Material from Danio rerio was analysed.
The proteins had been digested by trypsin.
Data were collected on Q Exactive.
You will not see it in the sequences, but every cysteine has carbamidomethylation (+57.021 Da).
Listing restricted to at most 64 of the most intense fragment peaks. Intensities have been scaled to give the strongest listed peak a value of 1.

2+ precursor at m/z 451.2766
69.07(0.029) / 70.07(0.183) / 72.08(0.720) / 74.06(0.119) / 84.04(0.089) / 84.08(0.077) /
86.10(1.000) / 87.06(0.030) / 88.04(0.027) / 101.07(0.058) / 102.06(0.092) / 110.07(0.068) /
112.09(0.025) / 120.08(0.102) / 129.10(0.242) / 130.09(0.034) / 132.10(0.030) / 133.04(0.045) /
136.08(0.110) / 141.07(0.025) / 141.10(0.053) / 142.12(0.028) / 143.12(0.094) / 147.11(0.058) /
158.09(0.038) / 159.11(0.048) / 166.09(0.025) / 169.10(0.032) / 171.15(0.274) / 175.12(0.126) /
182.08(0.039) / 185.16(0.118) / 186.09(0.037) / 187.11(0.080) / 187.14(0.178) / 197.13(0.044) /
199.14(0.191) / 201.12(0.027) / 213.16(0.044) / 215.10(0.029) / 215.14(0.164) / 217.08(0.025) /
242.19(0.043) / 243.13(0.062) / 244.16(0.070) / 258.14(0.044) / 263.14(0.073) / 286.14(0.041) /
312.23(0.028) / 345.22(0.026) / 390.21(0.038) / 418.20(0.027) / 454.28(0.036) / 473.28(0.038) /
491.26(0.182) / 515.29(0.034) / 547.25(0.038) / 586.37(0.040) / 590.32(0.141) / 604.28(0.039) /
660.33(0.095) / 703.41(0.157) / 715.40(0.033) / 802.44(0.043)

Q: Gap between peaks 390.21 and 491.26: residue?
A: A gap of 101.05 fits threonine (T), residue mass 101.05.

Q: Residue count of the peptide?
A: Its length is 9 residues.

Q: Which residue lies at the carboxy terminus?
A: Arginine, written R.

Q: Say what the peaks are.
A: 175.12 y1, 390.21 y4, 491.26 y5, 590.32 y6, 703.41 y7, 199.14 b2, 312.23 b3, 158.09 y1-NH3, 171.15 a2, 185.16 internal VI-CO, 201.12 internal VT, 213.16 internal VI, 258.14 internal VTG, 72.08 imm V, 74.06 imm T, 86.10 imm L/I, 112.09 imm R-NH3

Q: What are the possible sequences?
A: VVIVTGGTR
Posterior probability: 0.99
Probable second peptide in the scan: VSEIQVAR/2 at m/z 451.26, with 187.11 b2, 473.28 y4, 586.37 y5, 715.40 y6, 802.44 y7